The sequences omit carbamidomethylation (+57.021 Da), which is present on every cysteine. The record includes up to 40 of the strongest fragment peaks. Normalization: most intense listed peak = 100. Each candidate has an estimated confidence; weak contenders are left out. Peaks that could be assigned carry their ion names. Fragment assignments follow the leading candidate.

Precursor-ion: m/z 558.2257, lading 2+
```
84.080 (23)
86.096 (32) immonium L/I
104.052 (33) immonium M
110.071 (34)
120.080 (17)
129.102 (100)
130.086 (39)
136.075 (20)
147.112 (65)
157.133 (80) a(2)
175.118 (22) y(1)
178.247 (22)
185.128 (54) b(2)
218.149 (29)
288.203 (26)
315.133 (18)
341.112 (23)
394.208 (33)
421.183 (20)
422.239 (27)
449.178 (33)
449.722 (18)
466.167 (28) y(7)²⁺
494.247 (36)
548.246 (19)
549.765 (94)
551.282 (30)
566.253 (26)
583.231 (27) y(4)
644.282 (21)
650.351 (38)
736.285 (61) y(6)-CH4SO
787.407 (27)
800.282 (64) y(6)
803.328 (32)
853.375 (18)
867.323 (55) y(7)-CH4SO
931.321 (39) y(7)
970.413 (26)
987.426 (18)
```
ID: ALMGCNM(+15.99)M(+15.99)R
Posterior probability: 0.99
PTMs: oxidation on M7 and oxidation on M8
Formula: C41H74N14O14S4
Intensity explained: 35%
Backbone bonds with an ion: 4 of 8
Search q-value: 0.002
Protein: DNA-directed RNA polymerase (rpoB, K4LMZ7)
Protein positions: 631-639
Species: Prevotella intermedia
Order not fixed by the main ion series: A1-L2, G4-C5, N6-M8
Another precursor seems to contribute: EAEHVEGFAK/2 at m/z 558.77, with 147.112 is y(1), 218.149 is y(2), 422.239 is y(4), 551.282 is y(5), 566.253 is b(5), 650.351 is y(6), 787.407 is y(7)

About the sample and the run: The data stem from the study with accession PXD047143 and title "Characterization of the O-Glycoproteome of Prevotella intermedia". In terms of species, the sample is from Prevotella intermedia ATCC 25611 = DSM 20706. The sample: strain: ATCC 25611. Enzymatic digestion was performed using trypsin. Spectra were acquired on Orbitrap Fusion Lumos.